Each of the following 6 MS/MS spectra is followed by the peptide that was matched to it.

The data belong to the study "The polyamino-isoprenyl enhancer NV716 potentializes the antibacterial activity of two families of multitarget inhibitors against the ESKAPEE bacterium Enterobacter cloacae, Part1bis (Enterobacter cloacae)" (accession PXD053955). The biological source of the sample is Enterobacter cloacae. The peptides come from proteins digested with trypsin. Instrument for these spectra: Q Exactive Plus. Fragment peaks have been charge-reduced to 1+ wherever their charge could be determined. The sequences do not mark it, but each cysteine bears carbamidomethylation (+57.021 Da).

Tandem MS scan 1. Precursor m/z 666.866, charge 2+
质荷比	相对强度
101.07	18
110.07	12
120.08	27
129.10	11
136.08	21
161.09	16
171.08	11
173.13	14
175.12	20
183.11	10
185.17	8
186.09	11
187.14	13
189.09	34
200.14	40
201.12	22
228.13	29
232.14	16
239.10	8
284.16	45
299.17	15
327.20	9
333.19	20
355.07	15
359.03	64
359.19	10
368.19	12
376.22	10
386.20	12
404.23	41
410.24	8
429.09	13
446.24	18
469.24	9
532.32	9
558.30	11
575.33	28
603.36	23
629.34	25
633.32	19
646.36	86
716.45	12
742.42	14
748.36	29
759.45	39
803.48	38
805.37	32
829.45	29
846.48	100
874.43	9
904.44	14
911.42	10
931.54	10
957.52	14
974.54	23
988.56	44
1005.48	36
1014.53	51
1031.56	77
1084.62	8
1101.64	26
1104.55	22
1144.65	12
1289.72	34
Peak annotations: {"y1 +R": 175.12, "y2 +G": 232.14, "y3 +T": 333.19, "y4 +A": 404.23, "y5 +K[+43.0058]": 575.33, "y6 +A": 646.36, "y7 +I": 759.45, "y8 +S": 846.48, "y9 +Q": 974.54, "y10 +G": 1031.56, "y11 +L": 1144.65, "b2 +TS": 189.09, "b4 +LG": 359.19, "y5-NH3": 558.30, "y6-NH3": 629.34, "y7-NH3": 742.42, "y8-NH3": 829.45, "y9-NH3": 957.52, "y10-NH3": 1014.53, "b2-H2O": 171.08, "b3-H2O": 284.16, "b5-H2O": 469.24, "a2": 161.09, "int SL-CO": 173.13, "int SL-H2O": 183.11, "int GQ": 186.09, "int SL": 201.12, "int LGQ": 299.17, "int SLGQ": 386.20, "imm(Q)": 101.07}
First choice: TSLGQSIAK[+43.0058]ATGR
Estimated confidence: 0.90
Other contenders: nothing close
PTMs: carbamylation on K9
Formula: C54H97N19O20
Matched intensity: 55%
Cleavages seen: 11 of 12

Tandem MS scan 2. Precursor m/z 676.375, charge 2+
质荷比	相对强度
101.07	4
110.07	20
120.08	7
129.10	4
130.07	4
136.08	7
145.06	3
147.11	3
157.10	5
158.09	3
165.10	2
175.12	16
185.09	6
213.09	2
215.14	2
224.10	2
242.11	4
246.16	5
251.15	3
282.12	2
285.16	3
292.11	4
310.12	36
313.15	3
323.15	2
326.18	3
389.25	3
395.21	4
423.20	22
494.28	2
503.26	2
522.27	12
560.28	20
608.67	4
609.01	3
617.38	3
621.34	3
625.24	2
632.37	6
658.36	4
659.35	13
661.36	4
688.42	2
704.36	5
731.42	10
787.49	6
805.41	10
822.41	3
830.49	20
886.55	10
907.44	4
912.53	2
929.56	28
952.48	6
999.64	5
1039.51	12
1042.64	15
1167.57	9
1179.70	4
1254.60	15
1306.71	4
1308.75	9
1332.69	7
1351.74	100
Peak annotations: {"y1 +R": 175.12, "y3 +TI": 389.25, "y5 +GK[+43.0058]": 617.38, "y6 +N": 731.42, "y7 +V": 830.49, "y8 +V": 929.56, "y9 +L": 1042.64, "y10 +H": 1179.70, "b3 +DGH": 310.12, "b4 +L": 423.20, "b5 +V": 522.27, "b6 +V": 621.34, "y1-NH3": 158.09, "y8-NH3": 912.53, "b3-H2O": 292.11, "a2": 145.06, "a3": 282.12, "a4": 395.21, "a5": 494.28, "imm(H)": 110.07}
First choice: DGHLVVNGK[+43.0058]TIR
Estimated confidence: 0.90
Other contenders: nothing close
PTMs: carbamylation on K9
Formula: C57H98N20O18
Matched intensity: 39%
Cleavages seen: 8 of 11

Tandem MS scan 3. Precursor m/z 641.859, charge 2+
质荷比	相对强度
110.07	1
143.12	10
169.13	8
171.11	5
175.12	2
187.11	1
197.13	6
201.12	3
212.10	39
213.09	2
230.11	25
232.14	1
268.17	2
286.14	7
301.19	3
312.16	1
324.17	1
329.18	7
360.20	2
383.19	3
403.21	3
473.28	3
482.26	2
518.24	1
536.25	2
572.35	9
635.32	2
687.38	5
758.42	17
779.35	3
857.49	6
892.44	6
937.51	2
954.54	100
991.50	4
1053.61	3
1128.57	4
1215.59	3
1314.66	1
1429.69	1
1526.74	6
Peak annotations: {"y1 +R": 175.12, "y2 +G": 232.14, "y3 +Q": 360.20, "y4 +L": 473.28, "y5 +V": 572.35, "y6 +D": 687.38, "y7 +A": 758.42, "y8 +V": 857.49, "y9 +P": 954.54, "y10 +V": 1053.61, "b2 +[+43.0058]-SV": 230.11, "b3 +V": 329.18, "y9-NH3": 937.51, "b2-H2O": 212.10, "a3": 301.19, "int VA-CO": 143.12, "int VP-CO": 169.13, "int VA": 171.11, "int VP": 197.13, "int PVA": 268.17, "int VAD": 286.14, "int PVAD": 383.19, "int PVADV": 482.26}
First choice: [+43.0058]-SVVPVADVLQGR
Estimated confidence: 0.85
Other contenders: nothing close
PTMs: carbamylation on the N-terminus
Formula: C55H95N17O18
Matched intensity: 85%
Cleavages seen: 10 of 11
Protein's organism: Enterobacter cloacae

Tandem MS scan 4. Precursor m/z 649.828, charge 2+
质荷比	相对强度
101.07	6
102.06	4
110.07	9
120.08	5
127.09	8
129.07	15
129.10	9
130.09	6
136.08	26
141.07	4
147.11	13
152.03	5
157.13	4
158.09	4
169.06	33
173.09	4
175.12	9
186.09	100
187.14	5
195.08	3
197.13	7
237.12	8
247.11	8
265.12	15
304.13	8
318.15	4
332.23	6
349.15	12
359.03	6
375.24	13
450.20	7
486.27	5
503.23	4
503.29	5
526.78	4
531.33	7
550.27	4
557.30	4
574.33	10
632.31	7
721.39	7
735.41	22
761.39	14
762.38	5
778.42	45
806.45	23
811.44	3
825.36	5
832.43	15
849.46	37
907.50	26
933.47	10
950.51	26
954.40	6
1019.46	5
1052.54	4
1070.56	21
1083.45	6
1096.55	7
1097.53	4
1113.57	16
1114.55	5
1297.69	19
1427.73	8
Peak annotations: {"y1 +K": 147.11, "y3 +GK[+43.0058]": 375.24, "y4 +Q": 503.29, "y5 +A": 574.33, "y6 +F": 721.39, "y7 +G": 778.42, "y8 +A": 849.46, "y9 +T": 950.51, "y10 +Y": 1113.57, "b2 +GQ": 186.09, "b3 +Y": 349.15, "b4 +T": 450.20, "y1-H2O": 129.10, "y1-NH3": 130.09, "y4-NH3": 486.27, "y5-NH3": 557.30, "y7-NH3": 761.39, "y8-NH3": 832.43, "y9-NH3": 933.47, "y10-NH3": 1096.55, "b2-NH3": 169.06, "b5-H2O": 503.23, "a2": 158.09, "int AG": 129.07, "int TA": 173.09, "int YT-CO": 237.12, "int YT-H2O": 247.11, "int YT": 265.12, "imm(Q)": 101.07, "imm(F)": 120.08, "imm(Y)": 136.08}
First choice: GQYTAGFAQGK[+43.0058]K
Estimated confidence: 0.90
Other contenders: nothing close
PTMs: carbamylation on K11
Formula: C57H87N17O18
Matched intensity: 65%
Cleavages seen: 9 of 11
Protein's organism: Enterobacter cloacae

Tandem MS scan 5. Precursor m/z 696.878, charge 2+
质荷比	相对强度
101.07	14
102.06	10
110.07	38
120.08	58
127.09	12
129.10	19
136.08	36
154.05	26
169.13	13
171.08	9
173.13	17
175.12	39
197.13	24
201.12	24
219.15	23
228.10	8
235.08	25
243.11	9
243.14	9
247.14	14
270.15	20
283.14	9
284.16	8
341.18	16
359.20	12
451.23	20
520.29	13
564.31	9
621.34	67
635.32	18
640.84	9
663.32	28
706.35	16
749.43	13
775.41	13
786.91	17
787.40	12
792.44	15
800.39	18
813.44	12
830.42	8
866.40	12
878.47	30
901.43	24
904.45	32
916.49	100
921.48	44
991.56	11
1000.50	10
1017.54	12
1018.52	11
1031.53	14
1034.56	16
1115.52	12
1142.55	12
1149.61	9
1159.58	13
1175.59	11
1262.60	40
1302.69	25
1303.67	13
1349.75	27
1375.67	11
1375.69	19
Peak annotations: {"y1 +R": 175.12, "y3 +FE": 451.23, "y4 +L": 564.31, "y5 +G": 621.34, "y6 +K[+43.0058]": 792.44, "y7 +E": 921.48, "y8 +L": 1034.56, "b2 +LS": 201.12, "b4 +SA": 359.20, "y6-NH3": 775.41, "y7-NH3": 904.45, "y8-NH3": 1017.54, "b3-H2O": 270.15, "b4-H2O": 341.18, "a2": 173.13, "imm(E)": 102.06, "imm(F)": 120.08}
First choice: LSSALEK[+43.0058]GLFER
Estimated confidence: 0.90
Other contenders: nothing close
PTMs: carbamylation on K7
Formula: C61H101N17O20
Matched intensity: 33%
Cleavages seen: 8 of 11

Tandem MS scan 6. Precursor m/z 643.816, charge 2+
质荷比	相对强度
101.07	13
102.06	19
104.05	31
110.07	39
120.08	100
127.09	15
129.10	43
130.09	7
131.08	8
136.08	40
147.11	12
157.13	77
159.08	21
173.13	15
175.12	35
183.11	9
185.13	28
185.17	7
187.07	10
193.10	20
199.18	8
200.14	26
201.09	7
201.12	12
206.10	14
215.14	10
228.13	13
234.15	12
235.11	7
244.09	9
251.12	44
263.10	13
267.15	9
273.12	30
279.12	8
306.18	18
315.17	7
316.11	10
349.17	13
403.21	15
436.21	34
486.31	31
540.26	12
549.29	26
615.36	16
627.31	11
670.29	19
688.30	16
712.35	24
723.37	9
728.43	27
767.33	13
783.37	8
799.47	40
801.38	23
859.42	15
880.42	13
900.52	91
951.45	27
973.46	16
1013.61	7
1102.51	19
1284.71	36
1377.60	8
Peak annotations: {"y1 +K": 147.11, "y2 +S": 234.15, "y3 +N[+0.9840]": 349.17, "y4 +S": 436.21, "y5 +I": 549.29, "y6 +Y": 712.35, "y7 +F": 859.42, "y8 +N": 973.46, "y9 +E": 1102.51, "b2 +AI": 185.13, "y1-H2O": 129.10, "y1-NH3": 130.09, "a2": 157.13, "imm(E)": 102.06, "imm(F)": 120.08, "imm(Y)": 136.08}
First choice: AIENFYISN[+0.9840]SK
Estimated confidence: 0.99
Other contenders: nothing close
PTMs: deamidation on N9
Formula: C58H87N13O20
Matched intensity: 35%
Cleavages seen: 9 of 10